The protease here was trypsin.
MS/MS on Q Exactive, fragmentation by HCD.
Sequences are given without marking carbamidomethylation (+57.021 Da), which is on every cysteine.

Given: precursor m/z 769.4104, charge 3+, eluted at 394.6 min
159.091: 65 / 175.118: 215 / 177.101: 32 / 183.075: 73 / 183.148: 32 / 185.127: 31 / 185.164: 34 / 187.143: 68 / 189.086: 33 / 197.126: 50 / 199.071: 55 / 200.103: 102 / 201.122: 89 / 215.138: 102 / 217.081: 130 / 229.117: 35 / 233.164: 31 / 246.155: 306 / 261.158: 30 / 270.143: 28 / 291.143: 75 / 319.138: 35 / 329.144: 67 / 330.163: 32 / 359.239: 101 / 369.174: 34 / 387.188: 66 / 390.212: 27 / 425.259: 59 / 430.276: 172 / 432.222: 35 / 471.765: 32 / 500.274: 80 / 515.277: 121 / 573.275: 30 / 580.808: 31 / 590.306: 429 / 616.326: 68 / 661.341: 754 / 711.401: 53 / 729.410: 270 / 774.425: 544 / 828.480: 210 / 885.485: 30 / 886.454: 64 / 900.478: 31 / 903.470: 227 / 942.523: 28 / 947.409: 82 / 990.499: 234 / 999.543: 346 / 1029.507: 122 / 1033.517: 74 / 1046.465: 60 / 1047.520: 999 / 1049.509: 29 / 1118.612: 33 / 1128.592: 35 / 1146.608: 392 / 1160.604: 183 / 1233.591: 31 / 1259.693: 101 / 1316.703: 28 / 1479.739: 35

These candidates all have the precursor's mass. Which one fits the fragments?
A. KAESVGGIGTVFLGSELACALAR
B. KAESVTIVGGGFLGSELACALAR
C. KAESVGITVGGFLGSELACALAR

Choose B, KAESVTIVGGGFLGSELACALAR. The counts of b and y ions that match are 19 for A, 22 for B and 20 for C.

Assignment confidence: 0.99
Fragment annotation: [(175.12, "y1"), (246.16, "y2"), (359.24, "y3"), (430.28, "y4"), (590.31, "y5"), (661.34, "y6"), (774.43, "y7"), (903.47, "y8"), (990.50, "y9"), (1047.52, "y10"), (1160.60, "y11"), (580.81, "y11++"), (515.28, "b5"), (616.33, "b6"), (729.41, "b7"), (828.48, "b8"), (942.52, "b10"), (471.77, "b10++"), (999.54, "b11"), (500.27, "b11++"), (1146.61, "b12"), (1259.69, "b13"), (573.28, "y5-NH3"), (1029.51, "y10-H2O"), (711.40, "b7-H2O"), (1128.59, "b12-H2O"), (1118.61, "a12"), (185.13, "int. LA"), (187.14, "int. TI-CO"), (189.09, "int. ES-CO"), (197.13, "int. TI-H2O"), (199.07, "int. ES-H2O"), (201.12, "int. VT"), (215.14, "int. TI"), (217.08, "int. ES"), (233.16, "int. FL-CO"), (261.16, "int. FL"), (319.14, "int. GGGF"), (330.16, "int. SEL"), (387.19, "int. AESV")]